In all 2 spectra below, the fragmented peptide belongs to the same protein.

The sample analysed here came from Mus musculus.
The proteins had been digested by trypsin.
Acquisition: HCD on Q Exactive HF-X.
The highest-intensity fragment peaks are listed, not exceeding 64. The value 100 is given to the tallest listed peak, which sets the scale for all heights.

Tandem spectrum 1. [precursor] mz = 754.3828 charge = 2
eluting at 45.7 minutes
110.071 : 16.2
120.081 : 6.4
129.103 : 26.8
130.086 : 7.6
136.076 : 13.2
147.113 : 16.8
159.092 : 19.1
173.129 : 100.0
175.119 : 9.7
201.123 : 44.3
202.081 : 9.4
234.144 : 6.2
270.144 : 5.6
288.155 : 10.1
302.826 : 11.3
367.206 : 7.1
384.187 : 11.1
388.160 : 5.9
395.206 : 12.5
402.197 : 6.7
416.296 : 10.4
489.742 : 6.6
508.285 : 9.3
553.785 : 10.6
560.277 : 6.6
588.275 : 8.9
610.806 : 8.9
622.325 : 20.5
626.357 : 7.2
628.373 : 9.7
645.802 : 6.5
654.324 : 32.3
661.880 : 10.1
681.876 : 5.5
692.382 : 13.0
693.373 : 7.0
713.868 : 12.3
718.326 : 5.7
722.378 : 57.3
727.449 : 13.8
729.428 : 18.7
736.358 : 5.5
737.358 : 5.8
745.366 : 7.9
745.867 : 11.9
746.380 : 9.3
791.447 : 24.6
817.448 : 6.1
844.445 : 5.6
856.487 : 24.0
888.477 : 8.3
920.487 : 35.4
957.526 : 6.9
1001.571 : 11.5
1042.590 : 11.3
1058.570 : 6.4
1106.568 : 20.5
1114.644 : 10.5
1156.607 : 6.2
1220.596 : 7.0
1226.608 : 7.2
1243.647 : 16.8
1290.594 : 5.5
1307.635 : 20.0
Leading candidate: SISNWEVM[+15.9949]ERLK
Probability correct: 99%
Peak identities: 173.129 a2, 722.378 p-CH4SO++, 201.123 b2, 920.487 y7, 654.324 y10++, 129.103 y1-H2O, 791.447 y6, 856.487 y7-CH4SO, 622.325 y10-CH4SO++, 1106.568 y8, 1307.635 y10, 159.092 immonium W, 1243.647 y10-CH4SO, 147.113 y1, 727.449 y6-CH4SO, 692.382 y5, 745.867 p-NH3++, 384.187 b4-H2O, 553.785 y8++, 416.296 y3, 288.155 b3, 628.373 y5-CH4SO, 202.081 SN internal, 588.275 b5, 610.806 y9++, 745.366 p-H2O++, 130.086 y1-NH3, 1220.596 y9, 402.197 b4, 560.277 a5, 645.802 y10-NH3++, 1156.607 y9-CH4SO, 388.160 SNW internal, 270.144 b3-H2O, 1290.594 y10-NH3

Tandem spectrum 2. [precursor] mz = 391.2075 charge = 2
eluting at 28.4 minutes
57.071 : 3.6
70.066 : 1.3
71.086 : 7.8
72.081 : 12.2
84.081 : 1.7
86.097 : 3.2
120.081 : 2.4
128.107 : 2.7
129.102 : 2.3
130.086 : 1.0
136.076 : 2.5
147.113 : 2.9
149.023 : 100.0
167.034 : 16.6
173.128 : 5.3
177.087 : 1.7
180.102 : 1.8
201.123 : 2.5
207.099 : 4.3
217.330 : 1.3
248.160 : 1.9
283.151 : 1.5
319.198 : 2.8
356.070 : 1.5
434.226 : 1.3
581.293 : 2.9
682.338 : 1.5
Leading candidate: VTFDATK
Probability correct: 99%
Peak identities: 72.081 immonium V, 173.128 a2, 147.113 y1, 581.293 y5, 319.198 y3, 201.123 b2, 120.081 immonium F, 129.102 y1-H2O, 248.160 y2, 84.081 immonium K-NH3, 682.338 y6, 434.226 y4, 130.086 y1-NH3

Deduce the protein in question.
A-kinase anchoring protein 17A (Akap17a, A0AAA9WW07).

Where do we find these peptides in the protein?
SISNWEVMERLK (45-56), VTFDATK (311-317).

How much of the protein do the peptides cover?
19 of 717 residues (3%).